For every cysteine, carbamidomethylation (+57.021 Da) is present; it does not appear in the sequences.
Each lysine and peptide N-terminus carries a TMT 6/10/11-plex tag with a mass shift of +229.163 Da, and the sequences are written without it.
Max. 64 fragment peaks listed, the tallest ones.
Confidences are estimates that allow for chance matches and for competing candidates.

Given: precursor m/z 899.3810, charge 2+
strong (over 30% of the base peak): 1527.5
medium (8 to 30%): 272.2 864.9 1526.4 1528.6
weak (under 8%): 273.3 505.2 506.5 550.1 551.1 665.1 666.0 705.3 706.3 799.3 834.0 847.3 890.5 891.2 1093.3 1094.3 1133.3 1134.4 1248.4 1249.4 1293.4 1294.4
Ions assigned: 272.2 y2, 505.2 b2, 550.1 y4, 665.1 y5, 705.3 b4, 890.5 precursor-H2O++, 1093.3 y10, 1133.3 b9, 1248.4 b10, 1293.4 y12, 1526.4 b12
Ranking: {"CDAEAGQGDDYDPR": "strong, 90%"}
Mods: only the fixed ones
Formula: C69[13C]4H109N20[15N]O30S
Precursor error: +0.0 ppm
Bonds covered: 5 of 13
Measured neutral mass: 1796.747 Da
Order taken from the database: C1-D2, A3-E4, A5-D9, Y11-D12, P13-R14

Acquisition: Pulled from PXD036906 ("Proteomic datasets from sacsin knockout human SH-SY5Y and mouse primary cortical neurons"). Sample organism: Mus musculus. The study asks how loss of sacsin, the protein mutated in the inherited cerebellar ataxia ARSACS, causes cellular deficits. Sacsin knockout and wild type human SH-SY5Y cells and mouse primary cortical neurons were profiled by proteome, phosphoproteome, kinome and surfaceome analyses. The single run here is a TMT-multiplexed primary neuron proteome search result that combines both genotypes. Digestion: trypsin. Fragmentation method: CID. Fragment masses are of low resolution, good to about 0.5 m/z.